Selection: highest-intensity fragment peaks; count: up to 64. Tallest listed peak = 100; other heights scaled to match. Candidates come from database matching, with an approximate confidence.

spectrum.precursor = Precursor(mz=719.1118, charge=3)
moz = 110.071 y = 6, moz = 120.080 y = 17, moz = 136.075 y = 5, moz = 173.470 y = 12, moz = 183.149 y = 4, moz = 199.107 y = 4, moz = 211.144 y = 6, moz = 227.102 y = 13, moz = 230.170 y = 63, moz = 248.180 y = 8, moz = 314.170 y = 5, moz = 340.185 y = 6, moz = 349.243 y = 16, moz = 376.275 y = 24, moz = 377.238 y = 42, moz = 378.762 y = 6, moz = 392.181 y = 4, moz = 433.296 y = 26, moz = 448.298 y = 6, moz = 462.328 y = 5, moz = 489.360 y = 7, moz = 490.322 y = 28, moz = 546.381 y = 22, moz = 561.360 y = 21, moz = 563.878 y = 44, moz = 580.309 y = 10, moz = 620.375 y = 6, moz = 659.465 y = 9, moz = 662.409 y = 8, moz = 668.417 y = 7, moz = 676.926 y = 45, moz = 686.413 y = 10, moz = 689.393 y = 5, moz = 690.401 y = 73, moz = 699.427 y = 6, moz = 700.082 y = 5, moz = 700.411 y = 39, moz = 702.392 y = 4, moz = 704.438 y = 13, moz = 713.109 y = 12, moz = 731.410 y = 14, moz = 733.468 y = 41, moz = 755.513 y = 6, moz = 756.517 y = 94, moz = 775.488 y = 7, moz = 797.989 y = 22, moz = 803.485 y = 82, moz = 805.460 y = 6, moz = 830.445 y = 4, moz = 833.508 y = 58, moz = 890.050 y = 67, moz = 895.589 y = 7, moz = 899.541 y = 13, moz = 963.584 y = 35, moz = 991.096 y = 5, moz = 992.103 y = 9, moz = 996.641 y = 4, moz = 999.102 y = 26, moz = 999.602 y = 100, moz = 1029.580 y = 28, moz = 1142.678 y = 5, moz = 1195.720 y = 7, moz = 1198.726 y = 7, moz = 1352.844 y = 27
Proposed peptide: (+229.16)-FLAEIPELTRPLLGK(+229.16) (confidence 0.99)
Modified residues: a TMT 6/10/11-plex tag on the N-terminus and a TMT 6/10/11-plex tag on K15
Molecular formula: C96[13C]8H173N21[15N]2O25
Theoretical neutral mass: 2154.3182 Da
Mass error: -2.1 ppm
Matched intensity: 74%
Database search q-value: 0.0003
Precursor neutral mass: 2154.314 Da
Order not shown by the fragments: P6-E7, L8-R10
Assigned peaks:
moz = 110.071 y = 6 ion = ?, moz = 120.080 y = 17 ion = imm. F, moz = 136.075 y = 5 ion = ?, moz = 173.470 y = 12 ion = ?, moz = 183.149 y = 4 ion = internal-IP-CO, moz = 199.107 y = 4 ion = internal-PE-CO, moz = 211.144 y = 6 ion = internal-IP, moz = 227.102 y = 13 ion = internal-PE, moz = 230.170 y = 63 ion = whole tag, moz = 248.180 y = 8 ion = ?, moz = 314.170 y = 5 ion = internal-LAE, moz = 340.185 y = 6 ion = internal-EIP, moz = 349.243 y = 16 ion = a1, moz = 376.275 y = 24 ion = y1, moz = 377.238 y = 42 ion = b1, moz = 378.762 y = 6 ion = y5++, moz = 392.181 y = 4 ion = ?, moz = 433.296 y = 26 ion = y2, moz = 448.298 y = 6 ion = y6-NH3++, moz = 462.328 y = 5 ion = a2, moz = 489.360 y = 7 ion = ?, moz = 490.322 y = 28 ion = b2, moz = 546.381 y = 22 ion = y3, moz = 561.360 y = 21 ion = b3, moz = 563.878 y = 44 ion = y8++, moz = 580.309 y = 10 ion = ?, moz = 620.375 y = 6 ion = ?, moz = 659.465 y = 9 ion = y4, moz = 662.409 y = 8 ion = a4, moz = 668.417 y = 7 ion = y10-NH3++, moz = 676.926 y = 45 ion = y10++, moz = 686.413 y = 10 ion = ?, moz = 689.393 y = 5 ion = ?, moz = 690.401 y = 73 ion = b4, moz = 699.427 y = 6 ion = ?, moz = 700.082 y = 5 ion = ?, moz = 700.411 y = 39 ion = b10++, moz = 702.392 y = 4 ion = ?, moz = 704.438 y = 13 ion = ?, moz = 713.109 y = 12 ion = parent-H2O+++, moz = 731.410 y = 14 ion = ?, moz = 733.468 y = 41 ion = y11++, moz = 755.513 y = 6 ion = ?, moz = 756.517 y = 94 ion = y5, moz = 775.488 y = 7 ion = a5, moz = 797.989 y = 22 ion = y12++, moz = 803.485 y = 82 ion = b5, moz = 805.460 y = 6 ion = ?, moz = 830.445 y = 4 ion = ?, moz = 833.508 y = 58 ion = y13++, moz = 890.050 y = 67 ion = y14++, moz = 895.589 y = 7 ion = y6-NH3, moz = 899.541 y = 13 ion = ?, moz = 963.584 y = 35 ion = ?, moz = 991.096 y = 5 ion = ?, moz = 992.103 y = 9 ion = ?, moz = 996.641 y = 4 ion = y7-NH3, moz = 999.102 y = 26 ion = ?, moz = 999.602 y = 100 ion = ?, moz = 1029.580 y = 28 ion = b7, moz = 1142.678 y = 5 ion = ?, moz = 1195.720 y = 7 ion = ?, moz = 1198.726 y = 7 ion = ?, moz = 1352.844 y = 27 ion = y10

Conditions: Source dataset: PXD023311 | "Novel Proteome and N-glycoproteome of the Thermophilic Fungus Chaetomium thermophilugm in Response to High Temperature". The sample was taken from Thermochaetoides thermophila. Recorded for this sample: strain: CGMCC 3.17990; material: mycelium; medium: CCM medium; time: 3 days growth; temperature: 30, 50 and 55 °C mixed in one TMT set; fraction: 12. Protein digestion was performed with trypsin. Recorded with HCD fragmentation (instrument: Q Exactive Plus).